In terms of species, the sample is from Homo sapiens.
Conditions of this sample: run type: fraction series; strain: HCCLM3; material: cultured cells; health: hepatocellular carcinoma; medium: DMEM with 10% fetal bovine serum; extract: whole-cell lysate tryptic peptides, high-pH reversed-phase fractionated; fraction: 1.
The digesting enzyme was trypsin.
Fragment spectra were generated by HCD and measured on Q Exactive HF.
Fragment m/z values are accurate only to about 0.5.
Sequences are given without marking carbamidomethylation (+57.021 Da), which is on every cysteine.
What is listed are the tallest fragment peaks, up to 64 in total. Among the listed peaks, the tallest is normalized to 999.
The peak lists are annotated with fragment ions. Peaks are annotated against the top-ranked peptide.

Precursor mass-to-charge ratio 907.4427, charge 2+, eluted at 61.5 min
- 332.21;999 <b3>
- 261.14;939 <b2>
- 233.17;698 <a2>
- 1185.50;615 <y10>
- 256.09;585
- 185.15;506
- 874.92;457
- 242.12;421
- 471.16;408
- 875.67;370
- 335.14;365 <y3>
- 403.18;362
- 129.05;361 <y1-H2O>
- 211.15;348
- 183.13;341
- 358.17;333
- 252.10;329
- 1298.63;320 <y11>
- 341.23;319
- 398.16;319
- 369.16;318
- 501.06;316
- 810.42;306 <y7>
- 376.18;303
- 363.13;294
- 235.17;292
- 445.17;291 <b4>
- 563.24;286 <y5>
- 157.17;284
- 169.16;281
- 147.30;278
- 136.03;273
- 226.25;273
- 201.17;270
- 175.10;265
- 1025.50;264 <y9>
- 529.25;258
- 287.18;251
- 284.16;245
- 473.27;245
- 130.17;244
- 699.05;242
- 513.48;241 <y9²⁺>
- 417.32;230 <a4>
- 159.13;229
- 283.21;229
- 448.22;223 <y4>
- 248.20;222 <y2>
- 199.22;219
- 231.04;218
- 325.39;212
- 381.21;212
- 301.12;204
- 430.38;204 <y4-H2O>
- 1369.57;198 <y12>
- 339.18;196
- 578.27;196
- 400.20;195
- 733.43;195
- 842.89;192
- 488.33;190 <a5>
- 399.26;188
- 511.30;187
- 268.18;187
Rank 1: LFALAICSQCSDISTK
Conf.: secure
Also possible: -
Modifications: only the fixed ones
Error: -2.3 ppm
Intensity explained: 35%
Species: Homo sapiens